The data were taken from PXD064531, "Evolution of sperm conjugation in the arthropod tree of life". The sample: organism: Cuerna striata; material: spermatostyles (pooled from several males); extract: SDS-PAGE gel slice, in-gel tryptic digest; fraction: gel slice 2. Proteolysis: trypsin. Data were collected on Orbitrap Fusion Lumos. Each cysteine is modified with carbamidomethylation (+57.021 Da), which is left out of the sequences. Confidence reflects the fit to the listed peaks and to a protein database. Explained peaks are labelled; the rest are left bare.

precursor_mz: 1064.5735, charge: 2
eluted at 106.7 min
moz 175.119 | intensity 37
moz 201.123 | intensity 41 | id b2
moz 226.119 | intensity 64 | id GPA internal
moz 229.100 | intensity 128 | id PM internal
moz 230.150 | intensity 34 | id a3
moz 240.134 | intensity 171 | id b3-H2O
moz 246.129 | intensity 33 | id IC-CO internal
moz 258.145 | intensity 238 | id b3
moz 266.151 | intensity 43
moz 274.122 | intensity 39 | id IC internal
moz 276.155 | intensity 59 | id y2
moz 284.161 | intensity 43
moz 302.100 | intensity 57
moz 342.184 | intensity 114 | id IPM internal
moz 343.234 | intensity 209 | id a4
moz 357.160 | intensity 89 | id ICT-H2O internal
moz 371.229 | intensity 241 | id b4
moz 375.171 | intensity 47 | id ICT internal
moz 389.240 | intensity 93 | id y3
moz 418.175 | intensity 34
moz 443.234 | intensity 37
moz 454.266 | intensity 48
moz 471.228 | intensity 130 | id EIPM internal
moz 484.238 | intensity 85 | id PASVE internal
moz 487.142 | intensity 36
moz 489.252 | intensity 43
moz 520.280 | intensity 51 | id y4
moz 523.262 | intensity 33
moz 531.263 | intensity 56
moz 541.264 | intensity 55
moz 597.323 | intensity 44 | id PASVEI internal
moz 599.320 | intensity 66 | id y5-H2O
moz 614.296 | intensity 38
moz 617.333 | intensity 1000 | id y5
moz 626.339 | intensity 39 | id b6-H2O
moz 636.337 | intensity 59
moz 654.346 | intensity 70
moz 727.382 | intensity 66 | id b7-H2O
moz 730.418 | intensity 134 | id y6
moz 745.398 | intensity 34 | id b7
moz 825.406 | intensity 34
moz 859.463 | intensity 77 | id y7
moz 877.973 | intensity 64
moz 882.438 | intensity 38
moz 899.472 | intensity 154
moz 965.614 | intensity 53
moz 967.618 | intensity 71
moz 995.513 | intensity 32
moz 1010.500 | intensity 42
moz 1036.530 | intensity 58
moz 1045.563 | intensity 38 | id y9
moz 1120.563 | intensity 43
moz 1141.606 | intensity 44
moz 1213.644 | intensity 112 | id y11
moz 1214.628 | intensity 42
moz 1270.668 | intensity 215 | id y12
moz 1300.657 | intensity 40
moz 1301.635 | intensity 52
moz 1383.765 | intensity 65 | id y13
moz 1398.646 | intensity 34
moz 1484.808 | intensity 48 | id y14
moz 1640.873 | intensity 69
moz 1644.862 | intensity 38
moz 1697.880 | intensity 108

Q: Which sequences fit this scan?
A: LSGIICTIGPASVEIPMIEK
Conf.: very strong, 99%
Alternatives: none

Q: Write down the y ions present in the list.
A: y2, y3, y4, y5, y6, y7, y9, y11, y12, y13 and y14.

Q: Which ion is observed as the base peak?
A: The ion y5 gives the peak at m/z 617.333; it corresponds to the last 5 residues (PMIEK), charge 1+.